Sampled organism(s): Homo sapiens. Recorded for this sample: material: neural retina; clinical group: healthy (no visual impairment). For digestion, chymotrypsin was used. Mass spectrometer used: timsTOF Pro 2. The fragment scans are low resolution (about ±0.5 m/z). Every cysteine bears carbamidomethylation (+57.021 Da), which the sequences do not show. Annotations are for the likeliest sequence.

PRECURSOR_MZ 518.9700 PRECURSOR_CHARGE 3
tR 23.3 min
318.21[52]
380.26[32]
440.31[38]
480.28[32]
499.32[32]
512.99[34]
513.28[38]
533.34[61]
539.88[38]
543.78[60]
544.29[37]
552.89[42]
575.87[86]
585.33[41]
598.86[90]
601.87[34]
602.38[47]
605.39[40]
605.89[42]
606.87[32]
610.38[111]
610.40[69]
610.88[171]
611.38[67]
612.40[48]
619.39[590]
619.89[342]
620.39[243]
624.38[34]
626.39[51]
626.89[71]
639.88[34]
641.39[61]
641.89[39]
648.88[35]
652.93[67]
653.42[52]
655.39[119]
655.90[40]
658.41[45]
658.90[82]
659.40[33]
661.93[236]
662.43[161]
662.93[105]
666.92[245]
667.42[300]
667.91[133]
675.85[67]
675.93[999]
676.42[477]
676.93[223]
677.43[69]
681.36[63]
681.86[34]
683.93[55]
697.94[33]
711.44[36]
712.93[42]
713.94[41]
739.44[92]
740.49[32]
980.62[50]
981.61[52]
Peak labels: 318.21 -> y2+ +LW; 499.32 -> b4+; 575.87 -> b10++; 675.93 -> b12++ +SL; 610.38 -> b11-H2O++; 666.92 -> b12-H2O++; 619.39 -> y5+ or b11++
Peptide call: NQKKIKPVVDSLW (98%)
Precursor mass error: -3.1 ppm
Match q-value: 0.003
Protein: Synaptic vesicle membrane protein VAT-1 homolog-like (VAT1L, Q9HCJ6)